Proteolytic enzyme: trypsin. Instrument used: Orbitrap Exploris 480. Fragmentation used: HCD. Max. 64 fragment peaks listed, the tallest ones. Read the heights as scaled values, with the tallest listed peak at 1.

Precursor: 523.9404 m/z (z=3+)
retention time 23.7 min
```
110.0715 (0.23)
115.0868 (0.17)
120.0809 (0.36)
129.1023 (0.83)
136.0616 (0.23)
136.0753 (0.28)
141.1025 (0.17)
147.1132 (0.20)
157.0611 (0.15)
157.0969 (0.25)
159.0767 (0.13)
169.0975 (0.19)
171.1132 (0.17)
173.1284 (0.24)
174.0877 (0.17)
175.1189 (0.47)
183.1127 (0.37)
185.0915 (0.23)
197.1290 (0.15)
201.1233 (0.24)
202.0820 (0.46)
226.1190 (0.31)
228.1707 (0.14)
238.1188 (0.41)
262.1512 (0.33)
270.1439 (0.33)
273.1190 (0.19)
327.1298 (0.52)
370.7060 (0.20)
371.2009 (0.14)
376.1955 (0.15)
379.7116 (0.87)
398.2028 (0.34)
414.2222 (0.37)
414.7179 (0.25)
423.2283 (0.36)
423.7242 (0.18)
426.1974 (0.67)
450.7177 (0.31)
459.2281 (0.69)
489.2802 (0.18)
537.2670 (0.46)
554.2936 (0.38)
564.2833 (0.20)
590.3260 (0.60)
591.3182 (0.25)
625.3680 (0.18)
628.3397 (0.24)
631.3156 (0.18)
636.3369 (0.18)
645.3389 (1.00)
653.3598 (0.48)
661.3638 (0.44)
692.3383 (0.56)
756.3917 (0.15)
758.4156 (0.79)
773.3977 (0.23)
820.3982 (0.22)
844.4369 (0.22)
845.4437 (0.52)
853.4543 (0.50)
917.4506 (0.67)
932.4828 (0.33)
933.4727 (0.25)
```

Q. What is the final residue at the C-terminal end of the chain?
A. Arginine, written R.

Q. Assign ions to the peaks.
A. 175.1189 -> y1, 564.2833 -> y4, 692.3383 -> y5, 820.3982 -> y6, 917.4506 -> y7, 459.2281 -> y7²⁺, 228.1707 -> b2, 554.2936 -> b5, 653.3598 -> b6, 628.3397 -> y5-CH4SO, 853.4543 -> y7-CH4SO, 450.7177 -> y7-NH3²⁺, 423.2283 -> b4-NH3, 537.2670 -> b5-NH3, 636.3369 -> b6-NH3, 625.3680 -> a6, 327.1298 -> int(PDN), 426.1974 -> int(VPDN)

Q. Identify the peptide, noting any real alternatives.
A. KVPDNVPQQEM(ox)LR
Reliability: 0.99
Lower-ranked matches: none in contention

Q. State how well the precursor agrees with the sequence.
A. The deviation from the calculated m/z of 523.9400 is +0.8 ppm.

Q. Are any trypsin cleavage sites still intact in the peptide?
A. It contains 1, located after K1.